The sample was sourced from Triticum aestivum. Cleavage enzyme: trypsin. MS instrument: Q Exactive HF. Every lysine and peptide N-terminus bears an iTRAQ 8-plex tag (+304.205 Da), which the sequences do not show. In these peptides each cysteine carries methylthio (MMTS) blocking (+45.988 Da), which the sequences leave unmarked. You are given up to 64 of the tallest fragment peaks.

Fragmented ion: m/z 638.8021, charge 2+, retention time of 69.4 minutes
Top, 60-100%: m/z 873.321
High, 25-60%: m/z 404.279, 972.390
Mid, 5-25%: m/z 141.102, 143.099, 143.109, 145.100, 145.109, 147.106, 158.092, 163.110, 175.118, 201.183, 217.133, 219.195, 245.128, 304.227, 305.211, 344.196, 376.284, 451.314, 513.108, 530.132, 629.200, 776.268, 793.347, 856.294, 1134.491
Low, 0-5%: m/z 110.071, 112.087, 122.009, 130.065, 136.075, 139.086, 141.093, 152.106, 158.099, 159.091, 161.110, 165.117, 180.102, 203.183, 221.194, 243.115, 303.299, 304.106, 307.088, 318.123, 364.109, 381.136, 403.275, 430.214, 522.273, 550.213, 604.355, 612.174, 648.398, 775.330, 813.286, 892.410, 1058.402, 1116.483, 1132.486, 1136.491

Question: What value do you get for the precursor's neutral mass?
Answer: Neutral mass = 2 × (m/z − 1.00728) = 1275.590 Da.

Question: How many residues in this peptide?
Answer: 8 residues.

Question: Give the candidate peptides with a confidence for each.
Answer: VPFVCGCR
Certainty: 99%
Not ruled out: none close

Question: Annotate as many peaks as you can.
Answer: y1+ (175.118), y3+ (381.136), y4+ (530.132), y5+ (629.200), y6+ (776.268), y7+ (873.321), b1+ (404.279), b3+ (648.398), y1-NH3+ (158.092), y2-NH3+ (307.088), y3-NH3+ (364.109), y4-NH3+ (513.108), y5-NH3+ (612.174), y7-NH3+ (856.294), a1+ (376.284), int. PF-CO (217.133), int. PF (245.128), int. PFV (344.196), int. PFVCG (550.213), immonium R-NH3 (112.087), tag ion (305.211)

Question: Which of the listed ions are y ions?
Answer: y1, y3, y4, y5, y6 and y7.

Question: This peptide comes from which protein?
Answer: PdxS/SNZ N-terminal domain-containing protein (CFC21_017038, A0A9R1DZY8), residues 216 to 223; number of other genes with the same peptide: 6.